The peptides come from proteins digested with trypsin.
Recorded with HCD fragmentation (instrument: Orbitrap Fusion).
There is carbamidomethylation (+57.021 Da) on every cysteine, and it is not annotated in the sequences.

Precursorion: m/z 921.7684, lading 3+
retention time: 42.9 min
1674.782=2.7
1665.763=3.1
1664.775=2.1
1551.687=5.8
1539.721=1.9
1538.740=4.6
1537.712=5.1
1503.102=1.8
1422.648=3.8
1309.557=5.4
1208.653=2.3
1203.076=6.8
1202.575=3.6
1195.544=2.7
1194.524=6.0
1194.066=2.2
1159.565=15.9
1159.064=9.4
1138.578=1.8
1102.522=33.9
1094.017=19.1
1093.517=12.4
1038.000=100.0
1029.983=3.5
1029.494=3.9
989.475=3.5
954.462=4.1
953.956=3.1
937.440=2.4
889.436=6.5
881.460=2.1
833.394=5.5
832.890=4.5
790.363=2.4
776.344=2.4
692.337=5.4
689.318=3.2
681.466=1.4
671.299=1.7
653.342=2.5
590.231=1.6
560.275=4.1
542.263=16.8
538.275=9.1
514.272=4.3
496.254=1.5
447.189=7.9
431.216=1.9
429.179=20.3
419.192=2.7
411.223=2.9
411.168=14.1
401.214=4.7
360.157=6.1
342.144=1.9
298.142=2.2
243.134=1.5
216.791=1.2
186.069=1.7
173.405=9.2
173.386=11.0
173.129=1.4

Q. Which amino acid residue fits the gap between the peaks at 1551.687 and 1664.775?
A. Peak-to-peak difference 113.088; matches leucine or isoleucine (L/I), residue mass 113.084.

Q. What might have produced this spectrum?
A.
1) (-17.03)-QFTSLEPAEIIEIDQEFHDHPER (very high)

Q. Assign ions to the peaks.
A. 401.214 = y3, 538.275 = y4, 790.363 = y6, 937.440 = y7, 1194.524 = y9, 1309.557 = y10, 1422.648 = y11, 1551.687 = y12, 776.344 = y12++, 1664.775 = y13, 832.890 = y13++, 889.436 = y14++, 953.956 = y15++, 989.475 = y16++, 1038.000 = y17++, 1102.522 = y18++, 1159.064 = y19++, 1202.575 = y20++, 360.157 = b3, 447.189 = b4, 560.275 = b5, 689.318 = b6, 1029.494 = y17-NH3++, 1093.517 = y18-H2O++, 1094.017 = y18-NH3++, 1194.066 = y20-NH3++, 342.144 = b3-H2O, 429.179 = b4-H2O, 542.263 = b5-H2O, 419.192 = a4, 243.134 = LE internal, 298.142 = EPA internal, 411.223 = LEPA internal, 431.216 = TSLE internal, 833.394 = y13++ M+1, 954.462 = y15++ M+1, 1159.565 = y19++ M+1, 1203.076 = y20++ M+1

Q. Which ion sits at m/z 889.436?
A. The peak at m/z 889.436 comes from y14++, that is, the last 14 residues (IIEIDQEFHDHPER), charge 2+.

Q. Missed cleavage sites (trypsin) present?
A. None were missed.

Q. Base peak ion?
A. The signal at m/z 1038.000 corresponds to y17++, namely the last 17 residues (PAEIIEIDQEFHDHPER), charge 2+.

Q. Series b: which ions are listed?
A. b3, b4, b5 and b6.